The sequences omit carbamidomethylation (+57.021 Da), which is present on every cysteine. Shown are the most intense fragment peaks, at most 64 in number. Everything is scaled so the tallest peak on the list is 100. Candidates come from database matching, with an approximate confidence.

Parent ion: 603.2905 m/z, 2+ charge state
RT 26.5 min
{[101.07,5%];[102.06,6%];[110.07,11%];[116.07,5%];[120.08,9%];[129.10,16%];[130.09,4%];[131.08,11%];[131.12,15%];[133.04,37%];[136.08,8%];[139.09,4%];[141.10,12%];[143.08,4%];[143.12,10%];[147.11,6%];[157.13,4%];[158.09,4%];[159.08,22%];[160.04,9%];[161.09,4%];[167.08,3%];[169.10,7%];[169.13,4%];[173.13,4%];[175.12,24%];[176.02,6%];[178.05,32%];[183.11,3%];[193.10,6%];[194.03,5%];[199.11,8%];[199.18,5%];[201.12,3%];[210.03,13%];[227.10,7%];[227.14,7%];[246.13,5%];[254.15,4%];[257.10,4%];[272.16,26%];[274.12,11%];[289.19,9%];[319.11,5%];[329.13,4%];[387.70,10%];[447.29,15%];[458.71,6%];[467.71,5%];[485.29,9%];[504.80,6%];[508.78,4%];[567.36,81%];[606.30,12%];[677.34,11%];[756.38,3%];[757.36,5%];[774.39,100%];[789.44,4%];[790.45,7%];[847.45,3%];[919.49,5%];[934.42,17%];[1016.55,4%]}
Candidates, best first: {"SALCPAGTICR": "99%"}
Molecular formula: C48H84N16O16S2
Intensity explained: 42%
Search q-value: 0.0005
Neutral mass: 1204.566 Da
Order not fixed by the main ion series: S1-A2, G7-C10
Ion assignments: 175.12: y1; 606.30: y5; 677.34: y6; 774.39: y7; 387.70: y7++; 934.42: y8; 467.71: y8++; 159.08: b2; 272.16: b3; 158.09: y1-NH3; 756.38: y7-H2O; 757.36: y7-NH3; 458.71: y8-H2O++; 254.15: b3-H2O; 131.08: a2; 329.13: internal CPA; 133.04: immonium C(cam)

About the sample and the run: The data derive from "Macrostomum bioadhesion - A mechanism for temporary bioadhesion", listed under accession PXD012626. Species sampled: Macrostomum lignano. Proteins were proteolysed with trypsin. Note that the data were acquired on Q Exactive with HCD fragmentation.